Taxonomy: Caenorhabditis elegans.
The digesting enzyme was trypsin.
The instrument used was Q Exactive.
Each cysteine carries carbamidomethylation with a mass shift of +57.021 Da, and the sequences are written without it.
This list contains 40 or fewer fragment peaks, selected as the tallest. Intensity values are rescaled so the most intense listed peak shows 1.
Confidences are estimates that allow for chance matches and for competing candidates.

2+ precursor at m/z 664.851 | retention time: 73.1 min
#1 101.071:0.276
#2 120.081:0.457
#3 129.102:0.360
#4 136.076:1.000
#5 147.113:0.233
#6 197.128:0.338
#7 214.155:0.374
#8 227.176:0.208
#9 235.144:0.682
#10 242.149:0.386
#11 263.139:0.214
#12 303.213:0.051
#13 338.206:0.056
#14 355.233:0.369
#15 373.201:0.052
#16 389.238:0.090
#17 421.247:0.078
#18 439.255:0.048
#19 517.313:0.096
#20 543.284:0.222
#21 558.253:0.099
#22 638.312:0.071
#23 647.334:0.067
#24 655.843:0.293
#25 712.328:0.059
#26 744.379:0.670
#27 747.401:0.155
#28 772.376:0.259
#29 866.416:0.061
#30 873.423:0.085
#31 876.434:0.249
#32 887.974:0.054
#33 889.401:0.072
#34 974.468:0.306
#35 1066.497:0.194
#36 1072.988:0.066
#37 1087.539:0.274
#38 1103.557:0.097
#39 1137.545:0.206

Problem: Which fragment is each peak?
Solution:
y(6)+	744.379
b(2)+	242.149
a(2)+	214.155
b(3)+	355.233
y(1)-H2O+	129.102
y(8)+	974.468
parent-H2O++	655.843
a(1)+	101.071
y(9)+	1087.539
y(1)+	147.113
y(3)+	389.238
y(7)+	873.423
y(5)+	647.334
b(3)-NH3+	338.206
b(4)-NH3+	439.255

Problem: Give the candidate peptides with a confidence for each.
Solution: QLLTEPEEIEK (firm)